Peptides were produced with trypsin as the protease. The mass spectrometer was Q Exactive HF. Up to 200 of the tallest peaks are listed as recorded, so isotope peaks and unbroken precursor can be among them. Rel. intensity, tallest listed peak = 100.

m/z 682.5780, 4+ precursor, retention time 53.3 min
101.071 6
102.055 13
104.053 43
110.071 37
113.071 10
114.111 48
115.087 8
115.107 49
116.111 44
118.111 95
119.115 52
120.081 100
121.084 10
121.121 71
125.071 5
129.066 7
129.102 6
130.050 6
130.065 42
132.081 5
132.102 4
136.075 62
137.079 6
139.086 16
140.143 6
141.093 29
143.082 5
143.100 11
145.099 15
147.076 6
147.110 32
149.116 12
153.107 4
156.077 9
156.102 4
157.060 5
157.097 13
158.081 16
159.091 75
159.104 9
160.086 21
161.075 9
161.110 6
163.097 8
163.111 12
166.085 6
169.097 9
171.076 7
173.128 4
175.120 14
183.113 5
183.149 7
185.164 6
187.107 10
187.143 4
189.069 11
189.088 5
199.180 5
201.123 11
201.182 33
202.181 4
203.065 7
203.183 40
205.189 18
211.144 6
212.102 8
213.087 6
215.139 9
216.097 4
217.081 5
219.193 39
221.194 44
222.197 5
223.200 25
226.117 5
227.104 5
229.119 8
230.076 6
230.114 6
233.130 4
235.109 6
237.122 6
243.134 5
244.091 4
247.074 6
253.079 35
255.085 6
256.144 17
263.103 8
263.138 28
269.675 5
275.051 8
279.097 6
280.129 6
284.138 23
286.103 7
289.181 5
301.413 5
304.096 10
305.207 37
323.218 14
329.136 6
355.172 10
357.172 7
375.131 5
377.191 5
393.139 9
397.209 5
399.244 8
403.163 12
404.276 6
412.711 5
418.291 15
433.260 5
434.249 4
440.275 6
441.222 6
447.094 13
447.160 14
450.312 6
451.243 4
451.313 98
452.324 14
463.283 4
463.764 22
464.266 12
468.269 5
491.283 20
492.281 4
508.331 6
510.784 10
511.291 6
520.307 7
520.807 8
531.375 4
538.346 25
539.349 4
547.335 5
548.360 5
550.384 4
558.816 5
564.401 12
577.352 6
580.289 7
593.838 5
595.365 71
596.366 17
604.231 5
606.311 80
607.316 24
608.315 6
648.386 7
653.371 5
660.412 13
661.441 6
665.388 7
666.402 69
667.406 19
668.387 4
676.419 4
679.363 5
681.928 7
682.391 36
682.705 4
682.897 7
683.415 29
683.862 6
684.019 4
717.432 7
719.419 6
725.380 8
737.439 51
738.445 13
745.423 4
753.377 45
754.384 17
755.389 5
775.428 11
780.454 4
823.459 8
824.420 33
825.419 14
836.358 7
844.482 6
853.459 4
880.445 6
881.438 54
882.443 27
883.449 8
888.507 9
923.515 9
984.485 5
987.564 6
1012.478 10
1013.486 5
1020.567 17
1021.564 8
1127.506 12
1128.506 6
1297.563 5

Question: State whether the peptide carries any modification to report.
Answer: Yes. Reportable: an iTRAQ 8-plex tag on the N-terminus and an iTRAQ 8-plex tag on K19.

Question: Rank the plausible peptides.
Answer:
  (+304.21)-WDFAGMDSTYDNPWAAGSK(+304.21) (prob. 99%)

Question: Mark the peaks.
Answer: int. AG-CO (101.071) | M immonium (104.053) | tag reporter (114.111) | int. AA-CO (115.087) | tag reporter (115.107) | tag reporter (116.111) | tag reporter (118.111) | tag reporter (119.115) | tag reporter (121.121) | int. AG (129.066) | Y immonium (136.075) | Y immonium 13C (137.079) | int. AA (143.082) | W immonium (159.091) | int. GM (189.069) | int. DS (203.065) | int. NP (212.102) | int. AGS (216.097) | int. DN (230.076) | int. MD (247.074) | y2 2+ (269.675) | int. YD (279.097) | int. PW (284.138) | y3-H2O 2+ (289.181) | int. GMD (304.096) | tag ion (305.207) | int. PWA (355.172) | int. AGMD (375.131) | int. YDN (393.139) | y1 (451.313) | b1 (491.283) | y7 2+ (510.784) | y7 2+ 13C (511.291) | y2 (538.346) | y2 13C (539.349) | y3-H2O (577.352) | y3 (595.365) | y3 13C (596.366) | b2 (606.311) | b2 13C (607.316) | b2 13C2 (608.315) | y4-H2O (648.386) | y4 (666.402) | y4 13C (667.406) | y5-H2O (719.419) | a3 (725.380) | y5 (737.439) | y5 13C (738.445) | b3 (753.377) | b3 13C (754.384) | b3 13C2 (755.389) | b4 (824.420) | b4 13C (825.419) | b5 (881.438) | b5 13C (882.443) | b5 13C2 (883.449) | y6 (923.515) | a6 (984.485) | b6 (1012.478) | b6 13C (1013.486) | y7 (1020.567) | y7 13C (1021.564) | b7 (1127.506) | b7 13C (1128.506) | b9-H2O (1297.563)

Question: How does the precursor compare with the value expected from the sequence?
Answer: The deviation from the calculated m/z of 682.5797 is -2.5 ppm.

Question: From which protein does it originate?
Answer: Lipopolysaccharide and beta-1,3-glucan binding protein (C7M84_006196, A0A423TFI6), residues 112 to 130; number of other genes with the same peptide: 1.

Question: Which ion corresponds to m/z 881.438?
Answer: m/z 881.438 is labelled b5, which refers to the first 5 residues (WDFAG), charge 1+.